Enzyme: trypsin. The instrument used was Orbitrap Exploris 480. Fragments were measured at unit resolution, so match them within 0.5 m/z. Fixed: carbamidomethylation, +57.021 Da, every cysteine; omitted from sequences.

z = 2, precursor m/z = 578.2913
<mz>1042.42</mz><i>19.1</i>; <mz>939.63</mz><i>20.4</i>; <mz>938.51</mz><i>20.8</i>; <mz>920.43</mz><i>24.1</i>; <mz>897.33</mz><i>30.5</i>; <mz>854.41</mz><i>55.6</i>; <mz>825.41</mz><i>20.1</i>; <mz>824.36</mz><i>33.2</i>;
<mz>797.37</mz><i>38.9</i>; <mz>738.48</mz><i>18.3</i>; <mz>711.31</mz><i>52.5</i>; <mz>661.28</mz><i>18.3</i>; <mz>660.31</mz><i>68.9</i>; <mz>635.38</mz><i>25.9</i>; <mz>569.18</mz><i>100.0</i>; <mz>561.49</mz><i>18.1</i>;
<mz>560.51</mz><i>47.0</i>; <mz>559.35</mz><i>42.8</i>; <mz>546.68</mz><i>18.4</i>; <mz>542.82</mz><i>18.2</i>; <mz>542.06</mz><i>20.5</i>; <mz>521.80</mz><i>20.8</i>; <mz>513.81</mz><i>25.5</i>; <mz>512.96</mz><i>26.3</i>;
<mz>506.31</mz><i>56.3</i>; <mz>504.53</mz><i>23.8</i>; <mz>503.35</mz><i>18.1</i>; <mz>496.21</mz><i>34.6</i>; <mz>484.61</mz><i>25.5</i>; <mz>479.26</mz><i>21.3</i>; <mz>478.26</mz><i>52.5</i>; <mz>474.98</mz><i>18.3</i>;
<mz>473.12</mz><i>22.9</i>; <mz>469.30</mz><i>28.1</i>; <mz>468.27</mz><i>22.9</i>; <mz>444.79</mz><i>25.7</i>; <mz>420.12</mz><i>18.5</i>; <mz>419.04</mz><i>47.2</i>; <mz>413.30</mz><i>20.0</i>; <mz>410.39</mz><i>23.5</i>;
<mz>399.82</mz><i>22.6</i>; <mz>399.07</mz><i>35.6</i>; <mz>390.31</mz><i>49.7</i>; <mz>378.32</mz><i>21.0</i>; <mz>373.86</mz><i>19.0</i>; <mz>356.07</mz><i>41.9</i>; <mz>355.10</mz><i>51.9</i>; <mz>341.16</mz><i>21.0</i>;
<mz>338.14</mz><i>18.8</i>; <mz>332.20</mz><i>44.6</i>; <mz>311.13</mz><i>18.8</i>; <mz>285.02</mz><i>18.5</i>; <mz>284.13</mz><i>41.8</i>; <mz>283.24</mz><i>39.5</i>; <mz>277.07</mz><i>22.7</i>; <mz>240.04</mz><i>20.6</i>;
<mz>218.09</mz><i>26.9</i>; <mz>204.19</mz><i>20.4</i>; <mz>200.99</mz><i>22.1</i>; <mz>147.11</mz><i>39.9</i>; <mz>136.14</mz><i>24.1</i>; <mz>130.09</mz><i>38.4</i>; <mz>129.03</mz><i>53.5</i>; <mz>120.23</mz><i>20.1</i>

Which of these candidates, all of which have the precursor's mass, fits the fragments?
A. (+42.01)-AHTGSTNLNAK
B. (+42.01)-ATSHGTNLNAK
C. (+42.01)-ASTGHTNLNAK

C fits best. How many b and y ions match? 15 for A, 15 for B and 19 for C.

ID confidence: 0.99
Fragment assignments: 147.11 is y1, 218.09 is y2, 332.20 is y3, 559.35 is y5, 660.31 is y6, 797.37 is y7, 854.41 is y8, 1042.42 is y10, 521.80 is y10++, 200.99 is b2, 496.21 is b5, 711.31 is b7, 824.36 is b8, 938.51 is b9, 129.03 is y1-H2O, 284.13 is b3-H2O, 341.16 is b4-H2O, 920.43 is b9-H2O, 569.18 is precursor-H2O++, 661.28 is y6 isotope, 825.41 is b8 isotope